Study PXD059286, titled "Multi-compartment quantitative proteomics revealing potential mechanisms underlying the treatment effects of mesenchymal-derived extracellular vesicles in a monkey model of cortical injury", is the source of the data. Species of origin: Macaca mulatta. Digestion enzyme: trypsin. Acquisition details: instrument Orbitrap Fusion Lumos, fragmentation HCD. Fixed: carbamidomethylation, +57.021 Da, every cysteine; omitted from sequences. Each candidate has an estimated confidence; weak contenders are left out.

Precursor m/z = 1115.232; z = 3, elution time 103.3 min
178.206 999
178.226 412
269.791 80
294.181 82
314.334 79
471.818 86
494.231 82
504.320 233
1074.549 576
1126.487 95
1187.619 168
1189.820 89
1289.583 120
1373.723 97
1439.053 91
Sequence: TASDFITKM(ox)DYPKQTQVSVLPEGGETPLFK
Probability: 0.60
Other candidates: n/a
Observed mass: 3342.674 Da
Ion assignments:
294.181,y2
504.320,y4
1074.549,y10
1126.487,b10
1187.619,y11
1289.583,b11
1373.723,y13